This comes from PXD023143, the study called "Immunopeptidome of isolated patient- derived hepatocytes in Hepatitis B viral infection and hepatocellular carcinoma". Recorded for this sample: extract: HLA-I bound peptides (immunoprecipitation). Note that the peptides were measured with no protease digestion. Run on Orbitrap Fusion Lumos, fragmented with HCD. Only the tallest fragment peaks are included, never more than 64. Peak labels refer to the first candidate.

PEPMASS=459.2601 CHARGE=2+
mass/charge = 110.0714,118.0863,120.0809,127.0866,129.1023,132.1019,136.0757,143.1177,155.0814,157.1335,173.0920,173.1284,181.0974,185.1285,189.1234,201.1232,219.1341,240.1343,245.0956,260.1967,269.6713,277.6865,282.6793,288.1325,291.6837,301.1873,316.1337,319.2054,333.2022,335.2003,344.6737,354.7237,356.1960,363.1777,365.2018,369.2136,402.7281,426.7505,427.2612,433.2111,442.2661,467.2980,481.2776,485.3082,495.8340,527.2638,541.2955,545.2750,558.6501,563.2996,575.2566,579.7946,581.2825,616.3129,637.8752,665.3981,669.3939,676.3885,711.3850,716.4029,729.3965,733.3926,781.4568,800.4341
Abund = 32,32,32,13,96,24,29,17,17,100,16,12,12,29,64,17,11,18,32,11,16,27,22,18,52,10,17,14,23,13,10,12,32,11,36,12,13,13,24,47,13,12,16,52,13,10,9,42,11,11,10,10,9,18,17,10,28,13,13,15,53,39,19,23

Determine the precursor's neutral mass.
916.506 Da. Working: subtract the proton mass 1.00728 from the m/z, then multiply by 2.

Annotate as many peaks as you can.
118.0863,y1 +V
189.1234,y2 +A
433.2111,y4 +PM(ox)
733.3926,y7 +KAT
185.1285,b2 +AI
485.3082,b5 +KAT
291.6837,b6^2 +P
729.3965,b7 +M(ox)
365.2018,b7^2
800.4341,b8 +A
369.2136,y4-CH4SO
541.2955,y6-CH4SO
669.3939,y7-CH4SO
467.2980,b5-H2O
282.6793,b6-H2O^2
665.3981,b7-CH4SO
711.3850,b7-H2O
356.1960,b7-H2O^2
157.1335,a2
427.2612,precursor-CH4SO^2
155.0814,AT-H2O internal
173.0920,AT internal
245.0956,PM(ox) internal
301.1873,KAT internal
316.1337,PM(ox)A internal

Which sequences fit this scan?
AIKATPM(ox)AV, probability 99%

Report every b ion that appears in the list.
b2, b5, b6, b7 and b8.

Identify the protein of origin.
Fatty acyl-CoA reductase 2 (FAR2, Q96K12), residues 264 to 272.

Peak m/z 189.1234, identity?
Ion y2 is the peak at m/z 189.1234: the last 2 residues (AV), charge 1+.

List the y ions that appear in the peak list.
y1, y2, y4 and y7.